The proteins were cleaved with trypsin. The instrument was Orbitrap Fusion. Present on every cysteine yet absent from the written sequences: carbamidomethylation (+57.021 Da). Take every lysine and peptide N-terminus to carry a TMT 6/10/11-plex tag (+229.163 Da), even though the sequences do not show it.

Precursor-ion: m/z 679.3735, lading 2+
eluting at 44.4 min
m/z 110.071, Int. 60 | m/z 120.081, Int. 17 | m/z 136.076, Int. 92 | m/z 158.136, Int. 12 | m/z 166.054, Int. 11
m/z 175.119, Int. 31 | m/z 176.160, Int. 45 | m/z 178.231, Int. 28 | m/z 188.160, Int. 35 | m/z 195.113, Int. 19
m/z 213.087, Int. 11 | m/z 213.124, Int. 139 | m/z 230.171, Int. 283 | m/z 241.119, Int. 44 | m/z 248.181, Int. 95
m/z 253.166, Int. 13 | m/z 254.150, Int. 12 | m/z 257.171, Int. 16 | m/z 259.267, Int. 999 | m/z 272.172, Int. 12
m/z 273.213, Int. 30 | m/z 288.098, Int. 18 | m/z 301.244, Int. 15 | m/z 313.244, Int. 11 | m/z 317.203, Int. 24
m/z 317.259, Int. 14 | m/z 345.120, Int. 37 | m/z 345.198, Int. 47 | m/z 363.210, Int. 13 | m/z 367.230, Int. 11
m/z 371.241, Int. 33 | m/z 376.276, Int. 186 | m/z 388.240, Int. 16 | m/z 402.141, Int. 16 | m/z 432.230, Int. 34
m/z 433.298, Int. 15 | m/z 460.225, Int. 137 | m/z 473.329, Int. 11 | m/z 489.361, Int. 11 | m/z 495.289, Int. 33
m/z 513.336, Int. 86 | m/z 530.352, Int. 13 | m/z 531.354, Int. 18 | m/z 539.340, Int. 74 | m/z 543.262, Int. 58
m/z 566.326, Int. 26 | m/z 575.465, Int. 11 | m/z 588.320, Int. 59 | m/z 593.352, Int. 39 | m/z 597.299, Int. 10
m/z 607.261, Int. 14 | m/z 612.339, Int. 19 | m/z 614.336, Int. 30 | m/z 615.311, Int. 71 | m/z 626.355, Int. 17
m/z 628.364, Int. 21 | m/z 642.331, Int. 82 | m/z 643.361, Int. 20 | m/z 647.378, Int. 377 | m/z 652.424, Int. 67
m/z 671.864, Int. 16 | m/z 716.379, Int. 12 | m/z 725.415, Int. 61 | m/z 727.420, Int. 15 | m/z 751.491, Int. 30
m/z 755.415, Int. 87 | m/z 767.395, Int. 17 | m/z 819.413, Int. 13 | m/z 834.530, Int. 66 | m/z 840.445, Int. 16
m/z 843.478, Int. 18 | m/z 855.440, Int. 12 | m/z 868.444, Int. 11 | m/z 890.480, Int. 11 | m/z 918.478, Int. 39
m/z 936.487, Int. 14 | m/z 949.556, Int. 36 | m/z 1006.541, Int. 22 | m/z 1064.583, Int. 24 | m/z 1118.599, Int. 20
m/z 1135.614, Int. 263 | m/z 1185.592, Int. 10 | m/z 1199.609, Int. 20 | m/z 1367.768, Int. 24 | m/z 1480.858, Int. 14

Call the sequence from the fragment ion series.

The neutral mass is 1356.732 Da for the 2+ precursor at m/z 679.3735.

y series from the C-terminal end, starting value H2O + H+ (19.018):
y1 376.276: +357.258 = K(+229.16)
y2 539.340: +163.064 = Y
y3 652.424: +113.084 = L/I
y4 751.491: +99.067 = V
Gap between the last y ion and the whole peptide (MH+): 606.25 = residues not identified by this step

b ions read from the N-terminal end; the starting point is a proton (1.007):
b1 345.198: +344.191 = D with the terminal +229.16
b2 460.225: +115.027 = tentatively D
b3 607.261: +147.036 = M(+15.99)
b5 819.413: +212.152 = a gap that may be L/I + V (this step gives no order)
End of the b ladder to MH+ - H2O: 520.32 = a gap that may be K(+229.16) + Y (this step gives no order)

Combined: D[115.027 Da]M(ox)VLYK. These steps give only the mass of each gap. Mass does not tell L from I, so L stands for either.

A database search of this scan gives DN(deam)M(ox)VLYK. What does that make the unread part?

115.027 Da is N(deam), whose residues add up to 115.027.
The whole peptide comes to 1356.736 Da, against 1356.732 measured.

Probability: 99%
Peaks accounted for: 647.378 [precursor-CH4SO++] | 230.171 [tag ion] | 376.276 [y1] | 460.225 [b2] | 136.076 [Y immonium] | 755.415 [b5-CH4SO] | 642.331 [b4-CH4SO] | 539.340 [y2] | 652.424 [y3] | 834.530 [y5-CH4SO] | 543.262 [b3-CH4SO] | 345.198 [b1] | 918.478 [b6-CH4SO] | 949.556 [y6-CH4SO] | 432.230 [a2] | 751.491 [y4] | 317.203 [a1] | 607.261 [b3] | 819.413 [b5]